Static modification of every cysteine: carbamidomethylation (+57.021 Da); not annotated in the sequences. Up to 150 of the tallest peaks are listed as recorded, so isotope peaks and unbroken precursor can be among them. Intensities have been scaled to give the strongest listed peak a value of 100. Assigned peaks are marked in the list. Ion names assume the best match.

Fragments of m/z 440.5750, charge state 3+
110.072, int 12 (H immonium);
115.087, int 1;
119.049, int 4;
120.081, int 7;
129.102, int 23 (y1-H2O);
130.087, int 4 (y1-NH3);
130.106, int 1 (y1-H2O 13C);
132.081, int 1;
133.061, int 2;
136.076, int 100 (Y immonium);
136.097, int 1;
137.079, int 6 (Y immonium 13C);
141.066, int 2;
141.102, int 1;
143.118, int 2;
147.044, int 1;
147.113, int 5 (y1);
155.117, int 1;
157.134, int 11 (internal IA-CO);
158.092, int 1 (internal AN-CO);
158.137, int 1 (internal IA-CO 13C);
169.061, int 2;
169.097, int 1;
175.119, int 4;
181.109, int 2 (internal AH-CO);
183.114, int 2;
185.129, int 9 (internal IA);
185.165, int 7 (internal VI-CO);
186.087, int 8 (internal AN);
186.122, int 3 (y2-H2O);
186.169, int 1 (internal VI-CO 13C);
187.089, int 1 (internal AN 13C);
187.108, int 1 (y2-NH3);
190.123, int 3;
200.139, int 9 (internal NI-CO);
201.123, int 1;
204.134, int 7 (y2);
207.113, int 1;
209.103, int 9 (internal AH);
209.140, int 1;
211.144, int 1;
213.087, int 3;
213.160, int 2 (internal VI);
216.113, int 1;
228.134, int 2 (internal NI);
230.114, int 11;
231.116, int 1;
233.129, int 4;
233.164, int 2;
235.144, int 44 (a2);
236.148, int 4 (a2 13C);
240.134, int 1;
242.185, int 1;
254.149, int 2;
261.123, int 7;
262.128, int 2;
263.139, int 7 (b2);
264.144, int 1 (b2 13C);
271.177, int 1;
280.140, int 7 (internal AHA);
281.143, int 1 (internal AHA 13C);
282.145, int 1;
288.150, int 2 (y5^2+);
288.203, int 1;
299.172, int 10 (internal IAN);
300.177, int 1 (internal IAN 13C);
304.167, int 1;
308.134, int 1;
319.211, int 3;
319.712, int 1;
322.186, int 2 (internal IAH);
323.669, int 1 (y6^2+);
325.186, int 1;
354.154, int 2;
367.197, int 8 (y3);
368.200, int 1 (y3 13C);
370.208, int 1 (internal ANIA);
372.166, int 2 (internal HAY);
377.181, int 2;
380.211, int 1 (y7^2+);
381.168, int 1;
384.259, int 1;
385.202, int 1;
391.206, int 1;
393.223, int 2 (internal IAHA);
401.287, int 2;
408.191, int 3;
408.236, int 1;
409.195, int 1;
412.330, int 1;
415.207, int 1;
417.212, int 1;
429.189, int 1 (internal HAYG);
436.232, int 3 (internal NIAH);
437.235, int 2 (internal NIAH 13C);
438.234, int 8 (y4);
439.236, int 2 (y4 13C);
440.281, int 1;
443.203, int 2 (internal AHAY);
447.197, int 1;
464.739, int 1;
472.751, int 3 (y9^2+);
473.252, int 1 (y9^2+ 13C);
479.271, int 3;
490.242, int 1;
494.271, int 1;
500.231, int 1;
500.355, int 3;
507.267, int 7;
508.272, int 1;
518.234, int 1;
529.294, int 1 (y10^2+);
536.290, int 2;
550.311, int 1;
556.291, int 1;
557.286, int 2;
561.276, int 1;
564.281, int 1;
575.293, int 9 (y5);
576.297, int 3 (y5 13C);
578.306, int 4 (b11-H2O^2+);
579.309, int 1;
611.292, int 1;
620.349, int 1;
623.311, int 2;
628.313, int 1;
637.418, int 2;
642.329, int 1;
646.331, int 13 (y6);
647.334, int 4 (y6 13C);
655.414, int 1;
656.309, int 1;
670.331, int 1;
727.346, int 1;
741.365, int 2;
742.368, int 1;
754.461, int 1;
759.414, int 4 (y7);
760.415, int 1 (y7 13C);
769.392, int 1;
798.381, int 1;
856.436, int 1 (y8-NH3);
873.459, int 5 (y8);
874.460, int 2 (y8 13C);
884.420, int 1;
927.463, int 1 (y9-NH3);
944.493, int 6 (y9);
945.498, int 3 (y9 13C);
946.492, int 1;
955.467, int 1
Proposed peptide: YVIANIAHAYGK [confident, 99%]
Mods: none; Theoretical neutral mass: 1318.7034 Da; Mass error: -0.2 ppm; Share of listed intensity explained: 73%; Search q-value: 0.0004; Measured neutral mass: 1318.703 Da; Order not fixed by the main ion series: Y1-V2

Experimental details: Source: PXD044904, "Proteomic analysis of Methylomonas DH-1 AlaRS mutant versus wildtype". The sample derives from Methylomonas sp. Sample conditions: strain: DH-1; material: cells; medium: nitrate mineral salts medium with 20% methane. Enzyme used for proteolysis: trypsin. For these measurements the instrument was Q Exactive Plus and fragmentation was done by HCD.